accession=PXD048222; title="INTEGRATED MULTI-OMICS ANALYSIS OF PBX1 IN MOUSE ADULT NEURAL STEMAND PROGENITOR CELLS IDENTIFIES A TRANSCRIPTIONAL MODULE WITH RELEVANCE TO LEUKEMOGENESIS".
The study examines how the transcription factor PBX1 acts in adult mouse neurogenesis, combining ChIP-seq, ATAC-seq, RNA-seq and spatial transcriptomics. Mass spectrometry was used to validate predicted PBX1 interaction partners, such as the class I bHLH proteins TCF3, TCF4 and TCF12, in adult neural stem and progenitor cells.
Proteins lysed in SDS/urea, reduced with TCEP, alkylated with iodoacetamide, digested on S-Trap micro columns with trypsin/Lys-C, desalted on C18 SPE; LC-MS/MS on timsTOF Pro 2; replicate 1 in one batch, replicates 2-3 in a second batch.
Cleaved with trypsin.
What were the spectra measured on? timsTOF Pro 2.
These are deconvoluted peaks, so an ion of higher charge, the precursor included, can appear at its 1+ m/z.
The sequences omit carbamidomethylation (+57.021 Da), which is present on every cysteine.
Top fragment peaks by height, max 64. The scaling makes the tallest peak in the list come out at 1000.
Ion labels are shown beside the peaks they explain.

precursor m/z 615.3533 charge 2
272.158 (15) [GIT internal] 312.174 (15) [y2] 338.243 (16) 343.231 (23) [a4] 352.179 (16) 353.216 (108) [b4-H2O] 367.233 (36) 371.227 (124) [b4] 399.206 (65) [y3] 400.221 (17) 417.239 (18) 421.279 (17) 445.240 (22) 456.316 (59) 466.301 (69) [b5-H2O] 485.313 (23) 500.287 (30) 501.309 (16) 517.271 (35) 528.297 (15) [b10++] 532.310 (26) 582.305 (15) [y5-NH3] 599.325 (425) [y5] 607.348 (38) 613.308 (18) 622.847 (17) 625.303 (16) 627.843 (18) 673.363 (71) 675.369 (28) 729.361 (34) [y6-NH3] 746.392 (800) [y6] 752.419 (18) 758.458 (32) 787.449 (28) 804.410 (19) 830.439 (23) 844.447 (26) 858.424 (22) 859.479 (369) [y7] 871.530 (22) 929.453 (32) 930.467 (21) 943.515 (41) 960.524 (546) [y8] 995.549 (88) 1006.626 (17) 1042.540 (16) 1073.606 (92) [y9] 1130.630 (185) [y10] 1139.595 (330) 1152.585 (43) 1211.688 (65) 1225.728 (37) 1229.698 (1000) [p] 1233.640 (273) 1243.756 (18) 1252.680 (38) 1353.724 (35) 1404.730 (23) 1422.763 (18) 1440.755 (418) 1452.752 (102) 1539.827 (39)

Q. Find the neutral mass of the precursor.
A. 1228.692 Da, the result of (m/z minus 1.00728) times 2.

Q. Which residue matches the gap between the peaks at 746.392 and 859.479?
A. Here the gap is 113.087, a match for leucine or isoleucine (L/I) with its residue mass of 113.084.

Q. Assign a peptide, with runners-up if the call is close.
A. VGITLFTVSHR [high]

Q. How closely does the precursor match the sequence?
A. theoretical_mz=615.3537; error=-0.6 ppm.